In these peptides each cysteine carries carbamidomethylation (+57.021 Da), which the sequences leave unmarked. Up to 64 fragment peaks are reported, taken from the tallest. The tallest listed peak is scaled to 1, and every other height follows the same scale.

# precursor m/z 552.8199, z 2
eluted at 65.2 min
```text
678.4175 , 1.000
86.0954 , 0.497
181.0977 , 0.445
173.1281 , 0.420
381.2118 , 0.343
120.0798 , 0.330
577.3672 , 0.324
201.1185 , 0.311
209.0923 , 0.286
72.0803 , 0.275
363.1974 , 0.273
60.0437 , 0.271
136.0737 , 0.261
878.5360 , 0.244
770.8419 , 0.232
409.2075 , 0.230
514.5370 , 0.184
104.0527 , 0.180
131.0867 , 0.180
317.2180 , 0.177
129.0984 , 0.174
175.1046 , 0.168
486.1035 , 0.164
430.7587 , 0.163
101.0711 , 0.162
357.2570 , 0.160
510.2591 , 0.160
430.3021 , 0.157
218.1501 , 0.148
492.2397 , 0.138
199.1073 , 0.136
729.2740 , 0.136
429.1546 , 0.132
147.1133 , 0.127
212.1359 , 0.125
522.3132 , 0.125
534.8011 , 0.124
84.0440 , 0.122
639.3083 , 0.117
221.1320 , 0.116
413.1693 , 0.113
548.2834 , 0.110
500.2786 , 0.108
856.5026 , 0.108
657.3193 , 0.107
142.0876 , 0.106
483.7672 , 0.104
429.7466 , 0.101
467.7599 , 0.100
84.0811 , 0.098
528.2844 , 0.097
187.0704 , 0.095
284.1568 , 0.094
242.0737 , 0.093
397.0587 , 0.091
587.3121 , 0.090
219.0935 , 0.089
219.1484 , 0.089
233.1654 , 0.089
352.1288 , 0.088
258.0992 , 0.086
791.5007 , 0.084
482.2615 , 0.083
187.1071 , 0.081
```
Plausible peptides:
  EPSITFLVAK (confidence 0.99)
Calculated monoisotopic mass: 1103.6227 Da; Precursor error: +2.3 ppm; Share of listed intensity explained: 41%; Protein: Aspartic proteinase (L484_008067, W9RRG4); Position in protein: 184-193; Measured neutral mass: 1103.625 Da
Peak labels: {"147.1133": "y1", "218.1501": "y2", "317.2180": "y3", "430.3021": "y4", "577.3672": "y5", "678.4175": "y6", "791.5007": "y7", "878.5360": "y8", "209.0923": "b2-H2O", "409.2075": "b4-H2O", "510.2591": "b5-H2O", "657.3193": "b6-H2O", "199.1073": "a2", "60.0437": "S immonium", "72.0803": "V immonium", "84.0440": "E-H2O immonium", "84.0811": "K-NH3 immonium", "86.0954": "L/I immonium", "120.0798": "F immonium"}

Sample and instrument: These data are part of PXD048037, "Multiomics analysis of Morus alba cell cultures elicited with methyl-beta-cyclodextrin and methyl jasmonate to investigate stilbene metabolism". Taxonomy: Morus alba. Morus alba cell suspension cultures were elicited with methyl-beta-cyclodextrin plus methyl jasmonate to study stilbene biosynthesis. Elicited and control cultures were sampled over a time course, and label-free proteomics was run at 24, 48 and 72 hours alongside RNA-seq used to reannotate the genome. Experimental condition: material: suspension culture cells; extract: total protein, phenol extraction, tryptic digest; time: 72 h. Protein digestion was performed with trypsin. Fragmentation was carried out by CID, with 6550 iFunnel Q-TOF LC/MS as the instrument.